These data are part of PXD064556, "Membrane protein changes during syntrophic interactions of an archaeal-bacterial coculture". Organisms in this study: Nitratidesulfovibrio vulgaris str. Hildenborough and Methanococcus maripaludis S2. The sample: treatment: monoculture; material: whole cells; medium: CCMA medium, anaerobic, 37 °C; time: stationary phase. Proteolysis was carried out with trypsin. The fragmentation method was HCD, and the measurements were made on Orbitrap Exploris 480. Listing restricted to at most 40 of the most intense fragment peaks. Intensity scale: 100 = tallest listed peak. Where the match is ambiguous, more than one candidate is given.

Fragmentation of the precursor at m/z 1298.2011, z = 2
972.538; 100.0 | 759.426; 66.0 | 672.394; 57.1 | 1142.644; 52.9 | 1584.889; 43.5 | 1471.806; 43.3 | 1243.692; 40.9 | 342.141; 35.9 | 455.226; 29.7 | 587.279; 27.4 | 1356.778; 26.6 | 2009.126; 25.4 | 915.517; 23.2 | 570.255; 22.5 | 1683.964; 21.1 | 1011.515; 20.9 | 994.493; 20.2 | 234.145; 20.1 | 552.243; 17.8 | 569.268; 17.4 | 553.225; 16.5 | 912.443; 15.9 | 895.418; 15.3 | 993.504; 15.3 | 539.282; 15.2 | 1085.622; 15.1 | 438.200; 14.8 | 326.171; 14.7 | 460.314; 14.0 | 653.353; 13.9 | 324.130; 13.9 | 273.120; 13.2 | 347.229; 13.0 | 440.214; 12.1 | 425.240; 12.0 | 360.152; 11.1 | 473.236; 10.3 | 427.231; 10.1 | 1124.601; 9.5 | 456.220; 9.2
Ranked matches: {"NGTSINPDLVIDLTGIGGVSPDLISK": "99%"}
Monoisotopic mass: 2594.3803 Da | Explained intensity: 90% | Cleavages seen: 18 of 25 | Protein match: Uncharacterized protein (MMP1498, Q6LX54) | Residues: 100-125 | Protein's organism: Methanococcus maripaludis | Residues the ladder does not order: N1-T3, P7-L9, G18-V19, P21-D22, S25-K26
Ions assigned: 234.145 -> y2; 273.120 -> b3; 326.171 -> internal-PDL; 342.141 -> b4-H2O; 347.229 -> y3; 360.152 -> b4; 425.240 -> internal-PDLV; 440.214 -> internal-INPD; 455.226 -> b5-H2O; 460.314 -> y4; 473.236 -> b5; 569.268 -> b6-H2O; 570.255 -> b6-NH3; 587.279 -> b6; 653.353 -> internal-PDLVID; 672.394 -> y6; 759.426 -> y7; 895.418 -> b9-NH3; 912.443 -> b9; 915.517 -> y9; 972.538 -> y10; 993.504 -> b10-H2O; 994.493 -> b10-NH3; 1011.515 -> b10; 1085.622 -> y11; 1124.601 -> b11; 1142.644 -> y12; 1243.692 -> y13; 1356.778 -> y14; 1471.806 -> y15; 1584.889 -> y16; 1683.964 -> y17; 2009.126 -> y20